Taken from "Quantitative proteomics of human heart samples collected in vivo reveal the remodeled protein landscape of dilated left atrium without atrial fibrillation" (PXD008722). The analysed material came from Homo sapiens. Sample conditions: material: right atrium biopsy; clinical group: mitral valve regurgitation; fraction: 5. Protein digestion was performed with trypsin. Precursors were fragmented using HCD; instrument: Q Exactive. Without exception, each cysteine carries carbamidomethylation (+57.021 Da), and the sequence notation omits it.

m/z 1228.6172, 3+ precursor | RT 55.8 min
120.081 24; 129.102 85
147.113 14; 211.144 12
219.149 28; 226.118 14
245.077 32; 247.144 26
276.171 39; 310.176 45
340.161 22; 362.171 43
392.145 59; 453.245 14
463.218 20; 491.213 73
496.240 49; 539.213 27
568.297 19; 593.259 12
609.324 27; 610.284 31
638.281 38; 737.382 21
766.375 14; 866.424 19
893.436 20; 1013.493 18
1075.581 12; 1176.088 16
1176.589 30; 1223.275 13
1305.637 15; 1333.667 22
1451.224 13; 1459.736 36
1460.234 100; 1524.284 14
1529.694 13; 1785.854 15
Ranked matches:
#1 VFDEFKPLVEEPQNLIKQNCELFEQLGEYK, 0.99
Modified residues: only the fixed ones
Theoretical neutral mass: 3682.8229 Da
Intensity explained: 93%
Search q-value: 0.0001
Protein match: Albumin (ALB, P02768)
Location: 397-426
Species: Homo sapiens
Annotated peaks:
120.081 24 <immonium F>; 129.102 85 <y(1)-H2O>
147.113 14 <y(1)>; 211.144 12 <PL internal>
219.149 28 <a(2)>; 226.118 14 <PQ internal>
245.077 32 <DE internal>; 247.144 26 <b(2)>
276.171 39 <FK internal>; 310.176 45 <y(2)>
340.161 22 <PQN internal>; 362.171 43 <b(3)>
392.145 59 <FDE internal>; 453.245 14 <PQNL internal>
463.218 20 <a(4)>; 491.213 73 <b(4)>
496.240 49 <y(4)>; 539.213 27 <FDEF internal>
568.297 19 <PLVEE internal>; 593.259 12 <n/a>
609.324 27 <y(5)>; 610.284 31 <a(5)>
638.281 38 <b(5)>; 737.382 21 <y(6)>
766.375 14 <b(6)>; 866.424 19 <y(7)>
893.436 20 <n/a>; 1013.493 18 <y(8)>
1075.581 12 <b(9)>; 1176.088 16 <y(19)++>
1176.589 30 <y(19)++ M+1>; 1223.275 13 <n/a>
1305.637 15 <n/a>; 1333.667 22 <b(11)>
1451.224 13 <y(24)-NH3++>; 1459.736 36 <y(24)++>
1460.234 100 <y(24)++ M+1>; 1524.284 14 <n/a>
1529.694 13 <y(12)>; 1785.854 15 <y(14)>